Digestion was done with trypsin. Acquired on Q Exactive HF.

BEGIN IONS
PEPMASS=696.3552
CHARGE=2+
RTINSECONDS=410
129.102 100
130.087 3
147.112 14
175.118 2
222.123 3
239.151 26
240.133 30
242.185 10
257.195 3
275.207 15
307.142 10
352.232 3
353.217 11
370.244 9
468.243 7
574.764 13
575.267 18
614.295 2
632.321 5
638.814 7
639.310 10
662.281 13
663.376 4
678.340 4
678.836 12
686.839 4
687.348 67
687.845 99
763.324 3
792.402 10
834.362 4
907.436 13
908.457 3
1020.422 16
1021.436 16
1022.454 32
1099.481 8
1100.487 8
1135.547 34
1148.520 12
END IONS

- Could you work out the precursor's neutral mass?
  1390.696 Da = 2 × (m/z − 1.00728).

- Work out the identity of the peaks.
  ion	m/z
y1+ +K	147.112
y2+ +K	275.207
y6+	663.376
y7+ +E	792.402
y8+ +D	907.436
y9+ +D	1022.454
y10+ +I	1135.547
y11++ +K	632.321
b3+ +QKI	370.244
y1-H2O+	129.102
y1-NH3+	130.087
y2-H2O+	257.195
b2-H2O+	239.151
b2-NH3+	240.133
b3-H2O+	352.232
b3-NH3+	353.217
b4-NH3+	468.243
b10-H2O+	1099.481
b10-NH3+	1100.487
b11-H2O++	614.295
p-H2O++	687.348
p-NH3++	687.845
int(KI)	242.185

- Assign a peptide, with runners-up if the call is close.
  QKIDDESTAEKK
Probability correct: 99%
Alternative assignments: none in contention

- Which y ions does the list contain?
  y1, y2, y6, y7, y8, y9, y10 and y11.